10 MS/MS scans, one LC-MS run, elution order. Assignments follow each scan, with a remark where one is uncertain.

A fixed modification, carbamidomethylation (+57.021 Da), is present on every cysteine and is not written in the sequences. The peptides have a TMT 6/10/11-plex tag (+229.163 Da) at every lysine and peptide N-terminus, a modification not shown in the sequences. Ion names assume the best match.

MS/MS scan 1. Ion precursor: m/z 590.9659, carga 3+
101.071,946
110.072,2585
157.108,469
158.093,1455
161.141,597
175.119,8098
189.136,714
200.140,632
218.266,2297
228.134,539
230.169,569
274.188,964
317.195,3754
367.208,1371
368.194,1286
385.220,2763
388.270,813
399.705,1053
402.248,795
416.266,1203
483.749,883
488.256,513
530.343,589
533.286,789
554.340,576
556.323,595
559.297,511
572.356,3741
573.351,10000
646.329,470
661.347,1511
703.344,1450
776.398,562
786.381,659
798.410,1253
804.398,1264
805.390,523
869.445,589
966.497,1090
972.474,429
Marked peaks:
175.119 → y1 +R
402.248 → y3 +NL
533.286 → y4 +M
661.347 → y5 +Q
798.410 → y6 +H
399.705 → y6^2
869.445 → y7 +A
966.497 → y8 +P
483.749 → y8^2
488.256 → b2 +EE
559.297 → b3 +A
646.329 → b4 +S
703.344 → b5 +G
804.398 → b6 +T
972.474 → b8 +PA
157.108 → y1-H2O
158.093 → y1-NH3
385.220 → y3-NH3
786.381 → b6-H2O
776.398 → a6
200.140 → internal-NL-CO
228.134 → internal-NL
101.071 → Q immonium
110.072 → H immonium
230.169 → tag ion
Suggested sequence: EEASGTPAHQMNLR with an M+1 precursor
Estimated probability: 99%
Matched intensity: 52%; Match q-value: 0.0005

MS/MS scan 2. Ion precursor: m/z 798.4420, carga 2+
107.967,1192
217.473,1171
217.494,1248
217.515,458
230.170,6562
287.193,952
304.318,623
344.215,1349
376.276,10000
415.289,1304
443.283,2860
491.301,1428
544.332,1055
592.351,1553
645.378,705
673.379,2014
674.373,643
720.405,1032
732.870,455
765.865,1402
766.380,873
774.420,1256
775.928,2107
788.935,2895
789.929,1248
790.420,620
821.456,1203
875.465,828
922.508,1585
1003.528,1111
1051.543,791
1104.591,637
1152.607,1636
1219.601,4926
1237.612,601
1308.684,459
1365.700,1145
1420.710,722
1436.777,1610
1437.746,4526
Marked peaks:
376.276 → y1 +K
491.301 → y2 +D
592.351 → y3 +T
720.405 → y4 +Q
821.456 → y5 +T
922.508 → y6 +T
1051.543 → y7 +E
1152.607 → y8 +T
1308.684 → y10 +GV
287.193 → b1 +G
344.215 → b2 +G
443.283 → b3 +V
544.332 → b4 +T
673.379 → b5 +E
774.420 → b6 +T
875.465 → b7 +T
1003.528 → b8 +Q
1104.591 → b9 +T
1219.601 → b10 +D
415.289 → a3
645.378 → a5
788.935 → prec-H2O^2
230.170 → tag ion
Suggested sequence: GGVTETTQTDK with an M+1 precursor
Estimated probability: 99%
Matched intensity: 70%; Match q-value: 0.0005

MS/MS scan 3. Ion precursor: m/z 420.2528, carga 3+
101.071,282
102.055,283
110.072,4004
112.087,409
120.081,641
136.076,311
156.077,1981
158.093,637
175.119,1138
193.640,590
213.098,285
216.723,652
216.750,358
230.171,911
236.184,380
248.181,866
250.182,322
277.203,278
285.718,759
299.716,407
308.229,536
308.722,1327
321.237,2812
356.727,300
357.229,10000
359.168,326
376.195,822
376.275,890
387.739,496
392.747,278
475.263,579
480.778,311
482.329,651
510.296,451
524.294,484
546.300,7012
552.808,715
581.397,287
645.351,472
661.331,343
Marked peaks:
175.119 → y1 +R
376.195 → y4 +GSG
475.263 → y5 +V
546.300 → y6 +A
661.331 → y7 +N(+0.98)
193.640 → b1^2 +R
250.182 → b2^2 +L
299.716 → b3^2 +V
357.229 → b4^2 +N(+0.98)
392.747 → b5^2 +A
158.093 → y1-NH3
359.168 → y4-NH3
482.329 → b2-NH3
581.397 → b3-NH3
112.087 → R-NH3 immonium
230.171 → tag ion
Suggested sequence: RLVN(+0.98)AVGSGR
Estimated probability: 99%
Matched intensity: 55%; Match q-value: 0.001

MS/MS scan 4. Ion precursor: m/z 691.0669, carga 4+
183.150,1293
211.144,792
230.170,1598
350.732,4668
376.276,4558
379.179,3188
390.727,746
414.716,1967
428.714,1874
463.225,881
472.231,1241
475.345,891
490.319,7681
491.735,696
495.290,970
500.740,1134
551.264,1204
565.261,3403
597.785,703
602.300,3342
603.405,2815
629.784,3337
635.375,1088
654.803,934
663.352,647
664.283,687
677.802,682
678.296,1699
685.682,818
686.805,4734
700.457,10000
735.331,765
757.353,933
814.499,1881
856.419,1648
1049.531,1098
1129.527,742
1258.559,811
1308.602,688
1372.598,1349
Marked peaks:
376.276 → y1 +K
475.345 → y2 +V
635.375 → y3 +C
1049.531 → y7
602.300 → b4
757.353 → y12-H2O^2
230.170 → tag ion
Suggested sequence: GEGEPCGGGAAGGGHCAPGMECVK with an M+1 precursor
Estimated probability: 60%

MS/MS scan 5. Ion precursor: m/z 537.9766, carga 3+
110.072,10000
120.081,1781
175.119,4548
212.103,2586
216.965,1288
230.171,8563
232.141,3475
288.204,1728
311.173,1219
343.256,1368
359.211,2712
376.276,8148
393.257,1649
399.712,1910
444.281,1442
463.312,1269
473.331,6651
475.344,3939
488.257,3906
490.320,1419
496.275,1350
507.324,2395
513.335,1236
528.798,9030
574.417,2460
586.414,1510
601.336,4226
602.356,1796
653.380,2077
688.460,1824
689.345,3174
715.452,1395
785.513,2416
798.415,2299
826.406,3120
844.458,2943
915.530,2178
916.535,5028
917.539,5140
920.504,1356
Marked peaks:
376.276 → y1 +K
475.344 → y2 +V
574.417 → y3 +V
688.460 → y4 +N
785.513 → y5 +P
393.257 → y5^2
343.256 → b1 +L
689.345 → b4 +CEG
826.406 → b5 +H
798.415 → a5
311.173 → internal-PNV
110.072 → H immonium
230.171 → tag ion
Suggested sequence: LCEGHPNVVK with an M+1 precursor
Estimated probability: 99%
Matched intensity: 40%; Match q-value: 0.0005

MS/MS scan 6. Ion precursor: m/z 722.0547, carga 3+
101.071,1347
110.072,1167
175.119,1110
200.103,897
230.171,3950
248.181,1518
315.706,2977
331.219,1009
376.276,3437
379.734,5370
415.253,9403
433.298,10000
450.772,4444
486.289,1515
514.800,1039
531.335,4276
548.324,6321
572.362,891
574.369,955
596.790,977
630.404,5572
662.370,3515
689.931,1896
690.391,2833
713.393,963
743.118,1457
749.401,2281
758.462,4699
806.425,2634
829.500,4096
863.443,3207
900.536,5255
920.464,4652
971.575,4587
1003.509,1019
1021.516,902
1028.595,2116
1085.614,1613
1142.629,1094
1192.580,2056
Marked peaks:
376.276 → y1 +K
433.298 → y2 +G
548.324 → y3 +N(+0.98)
662.370 → y4 +N
749.401 → y5 +S
806.425 → y6 +G
863.443 → y7 +G
920.464 → y8 +G
1021.516 → y9 +T
1192.580 → y12 +GGG
596.790 → y12^2
331.219 → b1 +T
531.335 → b3 +SI
630.404 → b4 +V
758.462 → b5 +Q
829.500 → b6 +A
900.536 → b7 +A
971.575 → b8 +A
1028.595 → b9 +G
1085.614 → b10 +G
1142.629 → b11 +G
1003.509 → y9-H2O
200.103 → internal-QA
101.071 → Q immonium
230.171 → tag ion
Suggested sequence: TSIVQAAAGGGTGGGSNN(+0.98)GK with an M+1 precursor
Estimated probability: 90%
Matched intensity: 68%

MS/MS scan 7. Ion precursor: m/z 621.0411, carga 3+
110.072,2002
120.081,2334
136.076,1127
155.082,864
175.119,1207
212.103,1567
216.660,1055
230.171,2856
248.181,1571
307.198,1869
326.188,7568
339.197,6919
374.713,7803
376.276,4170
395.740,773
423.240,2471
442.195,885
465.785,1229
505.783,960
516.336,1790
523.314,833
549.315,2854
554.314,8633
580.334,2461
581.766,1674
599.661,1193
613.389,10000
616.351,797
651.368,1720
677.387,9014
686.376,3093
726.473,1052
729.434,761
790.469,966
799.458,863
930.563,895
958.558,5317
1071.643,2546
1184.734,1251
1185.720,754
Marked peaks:
376.276 → y1 +K
523.314 → y2 +M(+15.99)
580.334 → y3 +G
677.387 → y4 +P
339.197 → y4^2
790.469 → y5 +L
395.740 → y5^2
554.314 → b4
651.368 → b5 +P
958.558 → b8 +PPL
1071.643 → b9 +I
1184.734 → b10 +L
516.336 → y3-CH4SO
613.389 → y4-CH4SO
307.198 → y4-CH4SO^2
726.473 → y5-CH4SO
930.563 → a8
155.082 → internal-GP
230.171 → tag ion
Suggested sequence: GPP(+15.99)GPPPLILPGM(+15.99)K
Estimated probability: 65%

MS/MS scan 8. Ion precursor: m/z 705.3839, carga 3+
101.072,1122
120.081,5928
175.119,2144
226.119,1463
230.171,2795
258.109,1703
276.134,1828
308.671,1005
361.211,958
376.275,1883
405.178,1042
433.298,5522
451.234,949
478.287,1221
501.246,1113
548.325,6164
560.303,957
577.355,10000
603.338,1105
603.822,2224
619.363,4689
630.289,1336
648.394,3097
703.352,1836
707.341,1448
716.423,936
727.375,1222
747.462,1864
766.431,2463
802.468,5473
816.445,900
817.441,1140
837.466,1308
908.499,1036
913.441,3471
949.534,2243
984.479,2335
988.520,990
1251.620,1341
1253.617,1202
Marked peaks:
376.275 → y1 +K
433.298 → y2 +G
548.325 → y3 +N(+0.98)
619.363 → y4 +A
766.431 → y5 +F
837.466 → y6 +A
908.499 → y7 +A
478.287 → b2 +TF
577.355 → b3 +V
802.468 → b5 +PQ
949.534 → b6 +F
226.119 → internal-PQ
258.109 → internal-QE
276.134 → internal-QF
405.178 → internal-FQE
501.246 → internal-PQFQ
630.289 → internal-PQFQE
101.072 → Q immonium
120.081 → F immonium
230.171 → tag ion
Suggested sequence: TFVPQFQEAAFAN(+0.98)GK
Estimated probability: 99%
Matched intensity: 66%; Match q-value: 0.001

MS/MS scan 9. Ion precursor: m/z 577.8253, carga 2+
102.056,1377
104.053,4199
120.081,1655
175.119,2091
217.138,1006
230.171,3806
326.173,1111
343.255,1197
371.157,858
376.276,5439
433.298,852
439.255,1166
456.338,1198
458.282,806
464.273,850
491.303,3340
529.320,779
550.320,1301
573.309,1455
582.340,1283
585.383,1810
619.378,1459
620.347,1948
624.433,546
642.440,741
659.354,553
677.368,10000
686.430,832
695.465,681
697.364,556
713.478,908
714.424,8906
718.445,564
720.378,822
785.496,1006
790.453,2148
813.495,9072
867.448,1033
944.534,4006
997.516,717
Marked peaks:
175.119 → y1 +R
582.340 → y4 +FFL
697.364 → y5 +D
343.255 → b1 +I
458.282 → b2 +N(+0.98)
573.309 → b3 +D
720.378 → b4 +F
867.448 → b5 +F
120.081 → F immonium
230.171 → tag ion
Suggested sequence: IN(+0.98)DFFLR
Estimated probability: 90%
Matched intensity: 17%; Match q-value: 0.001

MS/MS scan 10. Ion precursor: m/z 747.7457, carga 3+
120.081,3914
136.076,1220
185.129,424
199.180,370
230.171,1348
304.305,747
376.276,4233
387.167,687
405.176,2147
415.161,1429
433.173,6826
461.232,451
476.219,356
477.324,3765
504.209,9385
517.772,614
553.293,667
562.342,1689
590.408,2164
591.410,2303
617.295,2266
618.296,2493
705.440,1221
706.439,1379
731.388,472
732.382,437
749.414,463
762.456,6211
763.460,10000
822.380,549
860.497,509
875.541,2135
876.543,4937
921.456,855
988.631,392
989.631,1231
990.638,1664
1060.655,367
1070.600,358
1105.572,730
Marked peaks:
376.276 → y1 +K
562.342 → y3 +GQ(+0.98)
860.497 → y6 +ANI
822.380 → b5
921.456 → b6 +V
1105.572 → b8 +IA
136.076 → Y immonium
230.171 → tag ion
Suggested sequence: EQGYDVIAYLANIGQ(+0.98)K
Estimated probability: 75%

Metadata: The sample was sourced from Rattus norvegicus. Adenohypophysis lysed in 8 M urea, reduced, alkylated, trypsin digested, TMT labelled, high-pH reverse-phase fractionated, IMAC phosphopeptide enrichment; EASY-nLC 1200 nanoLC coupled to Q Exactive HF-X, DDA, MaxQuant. Experimental condition: material: adenohypophysis; multiplexed conditions: negative control and GnRH (gonadorelin) treated. The protein sample was treated with trypsin for digestion. The method of fragmentation was HCD.